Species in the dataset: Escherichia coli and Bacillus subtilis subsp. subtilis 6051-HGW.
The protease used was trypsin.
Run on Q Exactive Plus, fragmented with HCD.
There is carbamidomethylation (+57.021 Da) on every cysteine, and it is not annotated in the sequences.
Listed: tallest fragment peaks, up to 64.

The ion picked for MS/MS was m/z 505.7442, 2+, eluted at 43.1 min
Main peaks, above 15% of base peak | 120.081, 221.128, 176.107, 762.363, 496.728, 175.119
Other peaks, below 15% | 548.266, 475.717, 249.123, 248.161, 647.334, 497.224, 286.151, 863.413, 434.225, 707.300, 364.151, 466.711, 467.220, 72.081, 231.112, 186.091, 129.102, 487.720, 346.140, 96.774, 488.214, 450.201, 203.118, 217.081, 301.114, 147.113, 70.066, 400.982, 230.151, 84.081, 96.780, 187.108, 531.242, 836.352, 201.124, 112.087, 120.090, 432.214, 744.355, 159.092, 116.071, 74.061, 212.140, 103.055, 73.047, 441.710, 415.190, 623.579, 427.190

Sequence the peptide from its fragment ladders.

Precursor (2+) at m/z 505.7442: neutral mass 1009.474 Da.

The y-ion series, read from the C-terminus, with a start of 19.018 (water plus a proton):
y1 147.113: +128.095 = K
y2 248.161: +101.048 = T
y 434.225: +186.064 = possibly W, or A + D, or E + G (order not shown)
y 548.266: +114.041 = N
y 647.334: +99.068 = V
y 762.363: +115.029 = D
y 863.413: +101.050 = T
Interval from the last y ion to the full peptide (MH+): 147.07 = F

The b series is read from the N-terminus and starts from a proton (1.007):
b2 249.123: +248.116 = possibly F + T (order not shown)
b3 364.151: +115.028 = D

Putting the steps together: FTDVN[186.064 Da]TK. This is not a full sequence.

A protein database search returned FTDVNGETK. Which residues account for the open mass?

186.064: GE, 186.064 by calculation
Peptide mass: 1009.472 Da (calculated).

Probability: 0.99
What each peak is: imm F 120.08 | a2 221.13 | y7 762.36 | y5 548.27 | b2 249.12 | y2 248.16 | y6 647.33 | y8 863.41 | y4 434.23 | b3 364.15 | imm V 72.08 | b2-H2O 231.11 | y1-H2O 129.10 | b3-H2O 346.14 | TD internal 217.08 | NGE internal 301.11 | y1 147.11 | y2-H2O 230.15 | imm K-NH3 84.08 | y5-NH3 531.24 | y8++ 432.21 | y7-H2O 744.36 | imm T 74.06